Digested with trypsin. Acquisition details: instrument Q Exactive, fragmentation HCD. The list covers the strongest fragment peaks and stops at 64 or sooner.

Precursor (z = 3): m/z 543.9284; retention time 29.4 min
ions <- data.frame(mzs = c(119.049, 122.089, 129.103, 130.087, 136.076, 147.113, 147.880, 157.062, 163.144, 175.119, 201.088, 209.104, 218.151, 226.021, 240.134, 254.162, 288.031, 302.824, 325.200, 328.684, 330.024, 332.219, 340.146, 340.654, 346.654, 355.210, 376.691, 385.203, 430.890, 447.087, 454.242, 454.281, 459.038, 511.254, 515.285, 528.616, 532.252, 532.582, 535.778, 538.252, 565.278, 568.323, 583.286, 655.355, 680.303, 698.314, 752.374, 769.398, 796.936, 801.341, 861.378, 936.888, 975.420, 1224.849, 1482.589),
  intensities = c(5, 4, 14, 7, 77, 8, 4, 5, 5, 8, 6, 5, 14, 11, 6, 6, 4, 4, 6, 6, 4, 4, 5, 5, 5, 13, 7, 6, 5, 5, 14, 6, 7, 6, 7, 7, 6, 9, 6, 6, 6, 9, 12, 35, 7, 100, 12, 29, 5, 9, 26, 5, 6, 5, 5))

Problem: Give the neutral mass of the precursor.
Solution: Result 1628.763 Da; calc: (m/z − 1.00728) × 3.

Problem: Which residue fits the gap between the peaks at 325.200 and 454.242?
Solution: Gap of 129.042 observed, consistent with residue mass 129.043 for glutamate (E).

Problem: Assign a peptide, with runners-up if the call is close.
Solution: {"RPAEEDYNSNVHAK": 0.99}

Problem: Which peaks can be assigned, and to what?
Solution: 147.113 is y1; 218.151 is y2; 355.210 is y3; 454.281 is y4; 568.323 is y5; 655.355 is y6; 769.398 is y7; 385.203 is y7^2+; 254.162 is b2; 325.200 is b3; 454.242 is b4; 583.286 is b5; 698.314 is b6; 861.378 is b7; 975.420 is b8; 129.103 is y1-H2O; 130.087 is y1-NH3; 752.374 is y7-NH3; 376.691 is y7-NH3^2+; 565.278 is b5-H2O; 680.303 is b6-H2O; 340.654 is b6-H2O^2+; 538.252 is precursor-NH3^3+; 201.088 is internal AE; 209.104 is internal HA; 136.076 is imm(Y)

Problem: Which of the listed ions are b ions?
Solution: b2, b3, b4, b5, b6, b7 and b8.

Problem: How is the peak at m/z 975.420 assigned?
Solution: m/z 975.420: b8, the first 8 residues (RPAEEDYN), charge 1+.